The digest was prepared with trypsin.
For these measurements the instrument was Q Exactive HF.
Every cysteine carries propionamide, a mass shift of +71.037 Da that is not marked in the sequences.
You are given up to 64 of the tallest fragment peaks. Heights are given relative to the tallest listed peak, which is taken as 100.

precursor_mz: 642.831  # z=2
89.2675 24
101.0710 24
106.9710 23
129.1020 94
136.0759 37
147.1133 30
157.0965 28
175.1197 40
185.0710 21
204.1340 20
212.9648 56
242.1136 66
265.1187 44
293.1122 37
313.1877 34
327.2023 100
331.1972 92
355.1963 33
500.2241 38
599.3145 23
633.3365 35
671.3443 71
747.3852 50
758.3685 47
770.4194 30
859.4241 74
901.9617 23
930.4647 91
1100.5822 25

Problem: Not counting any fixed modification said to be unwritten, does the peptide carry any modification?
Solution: No, none to report.

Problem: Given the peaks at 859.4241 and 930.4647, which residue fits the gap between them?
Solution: The step is 71.0406; alanine (A) has residue mass 71.0371 and matches it.

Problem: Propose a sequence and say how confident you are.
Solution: {"SPGLATSPASSPGR": "near certain"}

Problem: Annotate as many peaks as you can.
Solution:
- a2, 157.0965
- y1, 175.1197
- b3, 242.1136
- a4, 327.2023
- b4, 355.1963
- y13++, 599.3145
- y7, 671.3443
- y8, 758.3685
- y9, 859.4241
- y10, 930.4647
- y12, 1100.5822

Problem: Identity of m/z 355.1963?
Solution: m/z 355.1963, ion b4, the first 4 residues (SPGL), charge 1+.

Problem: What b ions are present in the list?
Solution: b3 and b4.

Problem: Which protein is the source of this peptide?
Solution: FHF complex subunit HOOK-interacting protein 1B (FHIP1B, A7YY62), residues 523 to 536.

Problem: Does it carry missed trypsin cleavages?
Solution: The peptide contains none.